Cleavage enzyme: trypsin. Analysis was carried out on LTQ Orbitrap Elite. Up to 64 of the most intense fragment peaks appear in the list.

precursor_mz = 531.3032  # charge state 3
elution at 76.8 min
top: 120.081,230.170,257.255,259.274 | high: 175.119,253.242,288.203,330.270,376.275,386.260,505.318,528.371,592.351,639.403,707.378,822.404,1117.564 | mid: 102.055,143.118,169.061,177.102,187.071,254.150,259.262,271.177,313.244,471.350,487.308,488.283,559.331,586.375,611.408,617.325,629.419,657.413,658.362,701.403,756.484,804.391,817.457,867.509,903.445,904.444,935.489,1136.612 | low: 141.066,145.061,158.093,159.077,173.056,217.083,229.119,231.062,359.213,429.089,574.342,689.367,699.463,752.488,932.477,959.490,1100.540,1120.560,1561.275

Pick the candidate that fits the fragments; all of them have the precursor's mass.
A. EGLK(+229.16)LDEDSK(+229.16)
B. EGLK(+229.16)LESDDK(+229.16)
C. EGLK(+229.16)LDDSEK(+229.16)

Candidate C: EGLK(+229.16)LDDSEK(+229.16).

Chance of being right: 0.99
What each peak is:
- 102.06: a1
- 159.08: a2
- 169.06: b2-H2O
- 187.07: b2
- 230.17: whole tag
- 376.28: y1
- 487.31: y2-H2O
- 505.32: y2
- 528.37: internal-GLK(+229.16)
- 574.34: y3-H2O
- 586.38: internal-K(+229.16)LD
- 592.35: y3
- 629.42: a4
- 639.40: b4-H2O
- 657.41: b4
- 689.37: y4-H2O
- 699.46: internal-LK(+229.16)LD
- 701.40: internal-K(+229.16)LDD
- 707.38: y4
- 752.49: b5-H2O
- 804.39: y5-H2O
- 822.40: y5
- 867.51: b6-H2O
- 935.49: y6